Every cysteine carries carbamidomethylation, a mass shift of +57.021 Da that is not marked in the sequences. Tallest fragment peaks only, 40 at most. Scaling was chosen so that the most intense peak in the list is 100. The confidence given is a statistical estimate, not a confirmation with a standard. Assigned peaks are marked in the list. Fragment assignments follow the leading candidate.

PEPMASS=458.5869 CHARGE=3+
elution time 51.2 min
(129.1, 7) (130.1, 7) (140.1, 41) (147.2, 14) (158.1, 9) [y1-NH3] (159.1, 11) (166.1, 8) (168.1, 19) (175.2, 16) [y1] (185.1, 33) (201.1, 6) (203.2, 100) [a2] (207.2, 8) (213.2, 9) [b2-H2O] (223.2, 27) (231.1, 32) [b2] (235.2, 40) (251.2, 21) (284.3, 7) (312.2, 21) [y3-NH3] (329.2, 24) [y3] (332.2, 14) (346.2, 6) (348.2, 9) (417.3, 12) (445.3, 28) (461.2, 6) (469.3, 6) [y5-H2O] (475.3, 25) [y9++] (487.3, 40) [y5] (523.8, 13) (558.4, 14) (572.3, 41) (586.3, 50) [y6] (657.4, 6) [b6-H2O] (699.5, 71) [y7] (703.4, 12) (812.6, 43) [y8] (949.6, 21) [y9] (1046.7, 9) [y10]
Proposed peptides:
1. TEPPHIIVGTPGR	firm, 99%
Chemical formula: C61H100N18O18; Calculated mass: 1372.7463 Da; Share of listed intensity explained: 54%; Bond coverage: 9 of 12; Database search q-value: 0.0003; Protein: RNA helicase (AB1Y20_005435, A0AB34J456); Protein positions: 158-170; Taxon: Prymnesium parvum; Measured neutral mass: 1372.739 Da

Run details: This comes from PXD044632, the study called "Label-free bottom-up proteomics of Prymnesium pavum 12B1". The origin of the sample is Prymnesium parvum. Sample conditions: strain: 12B1; material: lyophilized cell pellet; extract: tryptic peptides (urea/SDS lysate). Protease for the digest: trypsin. The peptide ions were fragmented by HCD; the mass spectrometer was Orbitrap Fusion. Fragment masses are of low resolution, good to about 0.5 m/z.